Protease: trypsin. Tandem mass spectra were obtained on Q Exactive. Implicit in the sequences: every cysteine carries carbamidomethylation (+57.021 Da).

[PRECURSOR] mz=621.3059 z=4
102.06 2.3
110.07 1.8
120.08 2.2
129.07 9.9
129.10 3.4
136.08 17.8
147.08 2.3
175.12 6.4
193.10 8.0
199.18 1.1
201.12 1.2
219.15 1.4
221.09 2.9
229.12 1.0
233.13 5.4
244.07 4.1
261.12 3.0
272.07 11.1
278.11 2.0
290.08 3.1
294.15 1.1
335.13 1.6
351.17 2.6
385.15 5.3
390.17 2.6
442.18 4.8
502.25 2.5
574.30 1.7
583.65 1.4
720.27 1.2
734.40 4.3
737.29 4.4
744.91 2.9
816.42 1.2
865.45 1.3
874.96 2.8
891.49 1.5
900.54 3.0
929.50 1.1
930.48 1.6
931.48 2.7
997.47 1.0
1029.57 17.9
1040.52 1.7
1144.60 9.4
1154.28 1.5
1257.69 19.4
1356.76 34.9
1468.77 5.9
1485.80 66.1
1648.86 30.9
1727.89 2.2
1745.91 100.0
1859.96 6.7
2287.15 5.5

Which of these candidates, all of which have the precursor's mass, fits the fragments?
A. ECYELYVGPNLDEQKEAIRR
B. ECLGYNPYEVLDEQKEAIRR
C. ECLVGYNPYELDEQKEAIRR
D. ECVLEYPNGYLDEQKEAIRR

Best fit: B
Matching the b and y ions to the spectrum gives 7 for A, 14 for B, 7 for C and 6 for D.

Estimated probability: 99%
Interpreted peaks: 102.06 (a1) | 136.08 (Imm-Y) | 175.12 (y1) | 193.10 (int GY-CO) | 201.12 (int EV-CO) | 221.09 (int GY) | 229.12 (int EV) | 233.13 (int PY-CO) | 261.12 (int PY) | 272.07 (b2-H2O) | 278.11 (int YN) | 290.08 (b2) | 335.13 (int GYN) | 385.15 (b3-H2O) | 390.17 (int PYE) | 442.18 (b4-H2O) | 720.27 (b6-NH3) | 734.40 (y12-H2O^2) | 737.29 (b6) | 816.42 (y13-NH3^2) | 900.54 (y7) | 930.48 (y15^2) | 1029.57 (y8) | 1040.52 (y17^2) | 1144.60 (y9) | 1257.69 (y10) | 1356.76 (y11) | 1468.77 (y12-NH3) | 1485.80 (y12) | 1648.86 (y13) | 1727.89 (y14-H2O) | 1745.91 (y14) | 1859.96 (y15)